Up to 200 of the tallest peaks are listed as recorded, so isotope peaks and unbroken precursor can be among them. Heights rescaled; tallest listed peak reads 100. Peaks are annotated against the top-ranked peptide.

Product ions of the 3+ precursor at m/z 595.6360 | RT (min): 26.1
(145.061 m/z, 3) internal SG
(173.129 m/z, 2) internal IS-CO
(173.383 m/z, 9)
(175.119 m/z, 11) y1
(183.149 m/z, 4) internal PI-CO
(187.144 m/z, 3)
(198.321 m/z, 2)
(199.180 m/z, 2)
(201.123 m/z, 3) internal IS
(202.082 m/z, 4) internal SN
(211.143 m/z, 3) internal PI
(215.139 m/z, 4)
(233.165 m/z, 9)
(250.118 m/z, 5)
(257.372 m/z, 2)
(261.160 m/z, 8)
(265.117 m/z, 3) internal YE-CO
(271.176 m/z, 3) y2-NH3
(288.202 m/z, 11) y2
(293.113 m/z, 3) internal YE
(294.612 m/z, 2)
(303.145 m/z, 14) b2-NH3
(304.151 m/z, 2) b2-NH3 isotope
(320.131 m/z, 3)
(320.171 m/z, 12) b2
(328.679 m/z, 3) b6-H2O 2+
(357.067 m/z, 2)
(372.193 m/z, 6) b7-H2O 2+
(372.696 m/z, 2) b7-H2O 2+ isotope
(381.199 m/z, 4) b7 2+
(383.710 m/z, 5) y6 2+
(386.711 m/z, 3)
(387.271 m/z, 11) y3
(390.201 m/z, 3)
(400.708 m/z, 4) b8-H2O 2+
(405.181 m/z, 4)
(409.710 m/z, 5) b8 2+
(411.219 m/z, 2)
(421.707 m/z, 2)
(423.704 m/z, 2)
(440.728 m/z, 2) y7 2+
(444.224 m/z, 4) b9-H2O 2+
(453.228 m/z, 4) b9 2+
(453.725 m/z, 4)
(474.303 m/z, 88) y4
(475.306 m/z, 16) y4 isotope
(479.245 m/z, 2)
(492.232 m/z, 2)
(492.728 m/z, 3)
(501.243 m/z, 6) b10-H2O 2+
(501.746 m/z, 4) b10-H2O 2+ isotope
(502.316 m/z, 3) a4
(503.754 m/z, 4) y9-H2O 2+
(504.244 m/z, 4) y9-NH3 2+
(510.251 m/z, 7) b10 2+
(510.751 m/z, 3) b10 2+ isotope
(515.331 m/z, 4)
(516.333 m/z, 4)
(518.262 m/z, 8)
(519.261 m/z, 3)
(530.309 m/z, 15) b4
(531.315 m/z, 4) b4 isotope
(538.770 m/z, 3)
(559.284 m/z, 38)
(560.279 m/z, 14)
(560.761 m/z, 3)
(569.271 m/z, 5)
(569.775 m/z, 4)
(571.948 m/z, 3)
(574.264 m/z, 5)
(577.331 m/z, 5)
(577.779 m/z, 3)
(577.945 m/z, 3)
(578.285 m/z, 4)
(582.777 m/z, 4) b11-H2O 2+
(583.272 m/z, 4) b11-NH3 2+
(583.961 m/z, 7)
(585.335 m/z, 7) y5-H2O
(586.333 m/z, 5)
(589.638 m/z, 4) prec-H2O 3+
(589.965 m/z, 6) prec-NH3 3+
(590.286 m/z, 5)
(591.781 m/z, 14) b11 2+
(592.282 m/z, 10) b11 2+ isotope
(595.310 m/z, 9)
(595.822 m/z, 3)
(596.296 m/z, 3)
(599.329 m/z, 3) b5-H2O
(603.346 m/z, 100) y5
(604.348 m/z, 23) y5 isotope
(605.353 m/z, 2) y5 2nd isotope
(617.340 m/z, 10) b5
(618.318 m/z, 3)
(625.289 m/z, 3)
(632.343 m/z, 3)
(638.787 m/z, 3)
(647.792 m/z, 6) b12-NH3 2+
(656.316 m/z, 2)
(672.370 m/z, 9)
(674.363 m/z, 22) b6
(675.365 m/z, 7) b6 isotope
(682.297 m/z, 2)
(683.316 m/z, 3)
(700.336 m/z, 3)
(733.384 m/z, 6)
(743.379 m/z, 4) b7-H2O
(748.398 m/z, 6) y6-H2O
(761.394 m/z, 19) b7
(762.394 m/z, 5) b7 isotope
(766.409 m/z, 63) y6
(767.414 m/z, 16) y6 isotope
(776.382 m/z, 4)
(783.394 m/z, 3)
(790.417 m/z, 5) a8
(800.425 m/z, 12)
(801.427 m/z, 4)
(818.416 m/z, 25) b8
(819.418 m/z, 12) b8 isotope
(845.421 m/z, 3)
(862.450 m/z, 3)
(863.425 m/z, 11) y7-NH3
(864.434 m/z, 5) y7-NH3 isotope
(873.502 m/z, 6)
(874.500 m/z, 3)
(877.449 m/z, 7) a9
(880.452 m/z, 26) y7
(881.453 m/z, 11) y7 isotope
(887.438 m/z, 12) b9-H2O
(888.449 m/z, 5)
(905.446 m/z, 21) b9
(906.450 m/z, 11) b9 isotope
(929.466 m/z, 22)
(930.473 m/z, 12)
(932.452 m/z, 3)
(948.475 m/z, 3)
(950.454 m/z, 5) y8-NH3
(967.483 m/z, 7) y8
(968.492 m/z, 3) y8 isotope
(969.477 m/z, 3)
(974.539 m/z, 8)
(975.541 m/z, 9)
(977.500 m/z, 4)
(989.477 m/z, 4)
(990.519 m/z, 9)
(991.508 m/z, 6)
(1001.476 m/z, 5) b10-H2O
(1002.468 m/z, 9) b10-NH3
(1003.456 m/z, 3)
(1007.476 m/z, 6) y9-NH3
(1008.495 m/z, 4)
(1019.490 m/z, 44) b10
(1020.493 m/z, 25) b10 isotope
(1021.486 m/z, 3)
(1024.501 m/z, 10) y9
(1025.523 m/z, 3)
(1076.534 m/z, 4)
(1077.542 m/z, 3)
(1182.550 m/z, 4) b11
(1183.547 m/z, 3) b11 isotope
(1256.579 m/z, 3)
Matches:
1) YRPISGSGSNYESVLR [very high, 99%]
Modifications: none; Molecular formula: C77H121N23O26; Mass error: +0.5 ppm; Share of listed intensity explained: 69%; Cleavages seen: 13 of 15; From protein: Multiple sugar-binding protein (msmE, A0A0D8FU92); Protein positions: 36-51; Organism: Ferrimicrobium acidiphilum; Termini: one end was not made by the enzyme; Order taken from the database: Y1-R2, P3-I4

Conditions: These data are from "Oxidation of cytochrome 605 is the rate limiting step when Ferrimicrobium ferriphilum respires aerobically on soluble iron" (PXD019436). Sample source (organism): Ferrimicrobium acidiphilum DSM 19497. The sample: strain: DSM 19497; material: cells. For digestion, trypsin was used. The fragmentation method was HCD, and the measurements were made on Orbitrap Fusion.